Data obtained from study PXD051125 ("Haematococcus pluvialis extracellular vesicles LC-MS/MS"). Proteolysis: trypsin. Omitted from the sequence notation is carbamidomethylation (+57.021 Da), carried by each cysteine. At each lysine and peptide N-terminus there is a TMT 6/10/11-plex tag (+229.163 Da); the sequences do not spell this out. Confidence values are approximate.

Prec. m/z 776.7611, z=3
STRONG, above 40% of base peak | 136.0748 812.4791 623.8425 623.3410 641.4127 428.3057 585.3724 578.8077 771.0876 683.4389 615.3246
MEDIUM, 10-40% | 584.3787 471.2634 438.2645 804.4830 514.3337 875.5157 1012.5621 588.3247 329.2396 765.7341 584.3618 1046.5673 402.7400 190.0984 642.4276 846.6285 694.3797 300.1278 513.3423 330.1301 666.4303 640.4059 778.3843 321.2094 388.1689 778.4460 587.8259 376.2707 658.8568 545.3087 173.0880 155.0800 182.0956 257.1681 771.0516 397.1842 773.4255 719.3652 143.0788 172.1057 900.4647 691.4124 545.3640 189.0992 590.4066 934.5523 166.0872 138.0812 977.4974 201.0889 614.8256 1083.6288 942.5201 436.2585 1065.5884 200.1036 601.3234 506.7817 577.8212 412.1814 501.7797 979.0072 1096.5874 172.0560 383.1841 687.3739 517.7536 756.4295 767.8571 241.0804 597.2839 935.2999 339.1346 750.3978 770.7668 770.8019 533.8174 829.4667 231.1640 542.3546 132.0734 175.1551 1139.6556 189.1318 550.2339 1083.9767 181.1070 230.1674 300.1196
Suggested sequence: VVVNYAGNQAAAEEVAHK (99%)
PTMs: only the fixed ones; Formula: C97[13C]8H168N26[15N]2O31; Calculated monoisotopic mass: 2327.2639 Da; Precursor mass error: -1.1 ppm; Matched intensity: 33%; Peptide ends: one end was not made by the enzyme; Order not fixed by the main ion series: V3-N4, G7-N8
Fragment matches: {"376.2707": "y_1+", "513.3423": "y_2+", "257.1681": "y_2++", "584.3787": "y_3+", "683.4389": "y_4+", "812.4791": "y_5+", "471.2634": "y_6++", "1012.5621": "y_7+", "506.7817": "y_7++", "577.8212": "y_9++", "329.2396": "b_1+", "428.3057": "b_2+", "641.4127": "b_4+", "804.4830": "b_5+", "875.5157": "b_6+", "1046.5673": "b_8+", "1065.5884": "y_8-H2O+", "770.7668": "precursor-H2O+++", "771.0876": "precursor-NH3+++", "300.1278": "int(GNQ)", "330.1301": "int(AEE)", "136.0748": "imm. Y", "230.1674": "cleaved tag"}